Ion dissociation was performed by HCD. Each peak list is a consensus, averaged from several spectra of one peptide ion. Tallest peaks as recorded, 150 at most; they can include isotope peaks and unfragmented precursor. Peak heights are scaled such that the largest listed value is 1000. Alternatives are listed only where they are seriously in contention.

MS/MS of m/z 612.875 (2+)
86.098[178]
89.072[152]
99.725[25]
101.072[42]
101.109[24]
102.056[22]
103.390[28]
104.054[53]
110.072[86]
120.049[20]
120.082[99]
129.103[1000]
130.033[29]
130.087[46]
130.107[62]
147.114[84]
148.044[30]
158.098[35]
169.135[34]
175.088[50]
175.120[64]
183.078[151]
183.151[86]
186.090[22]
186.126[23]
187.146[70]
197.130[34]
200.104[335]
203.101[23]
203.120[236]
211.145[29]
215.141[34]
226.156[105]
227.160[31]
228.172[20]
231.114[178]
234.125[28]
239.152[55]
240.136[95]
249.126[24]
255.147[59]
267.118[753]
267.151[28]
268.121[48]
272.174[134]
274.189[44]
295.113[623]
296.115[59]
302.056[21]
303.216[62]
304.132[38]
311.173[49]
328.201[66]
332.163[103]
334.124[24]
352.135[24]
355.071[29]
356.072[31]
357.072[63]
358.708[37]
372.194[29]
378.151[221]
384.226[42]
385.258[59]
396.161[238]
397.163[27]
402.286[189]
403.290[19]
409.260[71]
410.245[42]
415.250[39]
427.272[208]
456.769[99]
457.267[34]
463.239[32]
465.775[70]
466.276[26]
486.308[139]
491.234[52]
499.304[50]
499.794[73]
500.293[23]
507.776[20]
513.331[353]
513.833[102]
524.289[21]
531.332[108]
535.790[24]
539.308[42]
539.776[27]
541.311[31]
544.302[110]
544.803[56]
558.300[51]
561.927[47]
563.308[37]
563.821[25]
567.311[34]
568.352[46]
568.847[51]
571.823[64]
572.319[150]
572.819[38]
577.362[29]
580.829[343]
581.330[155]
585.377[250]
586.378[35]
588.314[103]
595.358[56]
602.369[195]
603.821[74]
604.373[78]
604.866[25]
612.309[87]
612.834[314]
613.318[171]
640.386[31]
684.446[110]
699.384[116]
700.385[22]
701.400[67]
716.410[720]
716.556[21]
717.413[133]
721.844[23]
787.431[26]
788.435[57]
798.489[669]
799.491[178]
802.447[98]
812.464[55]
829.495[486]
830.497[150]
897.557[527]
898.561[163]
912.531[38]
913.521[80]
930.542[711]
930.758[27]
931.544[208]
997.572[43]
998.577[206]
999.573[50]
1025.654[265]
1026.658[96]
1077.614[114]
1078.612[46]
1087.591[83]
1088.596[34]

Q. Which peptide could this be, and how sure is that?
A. {"AQKVNVVTLPR": "99%"}

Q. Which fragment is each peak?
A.
86.098 imm(L/I)
101.072 imm(Q)
101.109 imm(K)
175.120 y1
183.078 b2-NH3
200.104 b2
255.147 y2-NH3
272.174 y2
311.173 b3-NH3
328.201 b3
385.258 y3
409.260 b4-H2O
410.245 b4-NH3
427.272 b4
486.308 y4
513.331 y9 2+
513.833 y9 2+ iso1
524.289 b5-NH3
541.311 b5
568.352 y5-NH3
568.847 y10-NH3 2+
577.362 y10 2+
585.377 y5
586.378 y5 iso1
640.386 b6
684.446 y6
798.489 y7
799.491 y7 iso1
897.557 y8
898.561 y8 iso1
1025.654 y9
1026.658 y9 iso1

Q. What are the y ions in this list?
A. y1, y2, y3, y4, y5, y6, y7, y8, y9 and y10.

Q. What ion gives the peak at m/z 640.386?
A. The signal at m/z 640.386 corresponds to b6, namely the first 6 residues (AQKVNV), charge 1+.